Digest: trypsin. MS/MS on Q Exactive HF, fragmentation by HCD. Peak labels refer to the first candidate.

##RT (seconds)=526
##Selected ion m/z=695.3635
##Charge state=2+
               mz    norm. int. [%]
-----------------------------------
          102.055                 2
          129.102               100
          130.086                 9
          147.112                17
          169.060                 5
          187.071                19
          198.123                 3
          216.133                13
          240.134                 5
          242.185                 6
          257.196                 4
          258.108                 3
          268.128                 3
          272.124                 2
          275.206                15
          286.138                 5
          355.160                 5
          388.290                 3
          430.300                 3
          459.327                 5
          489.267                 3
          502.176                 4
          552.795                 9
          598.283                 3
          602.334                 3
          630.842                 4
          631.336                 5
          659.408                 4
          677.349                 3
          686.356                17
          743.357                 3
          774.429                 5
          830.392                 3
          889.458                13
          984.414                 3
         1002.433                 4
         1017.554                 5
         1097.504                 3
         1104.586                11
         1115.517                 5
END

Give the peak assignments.
102.055 = a1, 129.102 = y1-18, 130.086 = y1-17, 147.112 = y1, 169.060 = b2-18, 187.071 = b2, 198.123 = int. SK-18, 216.133 = int. SK, 242.185 = int. LK, 257.196 = y2-18, 268.128 = b3-18, 272.124 = int. AEA, 275.206 = y2, 286.138 = b3, 355.160 = b4-18, 388.290 = y3, 459.327 = y4, 552.795 = y10^2, 598.283 = b6-18, 602.334 = y11^2, 630.842 = y12^2, 659.408 = y6, 686.356 = precursor-18^2, 774.429 = y7, 889.458 = y8, 984.414 = b10-18, 1002.433 = b10, 1017.554 = y9, 1097.504 = b11-18, 1104.586 = y10, 1115.517 = b11

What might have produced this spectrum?
EGVSKDDAEALKK (0.99)

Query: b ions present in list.
b2, b3, b10 and b11.

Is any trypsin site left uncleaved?
2, on the C-terminal side of K5 and K12.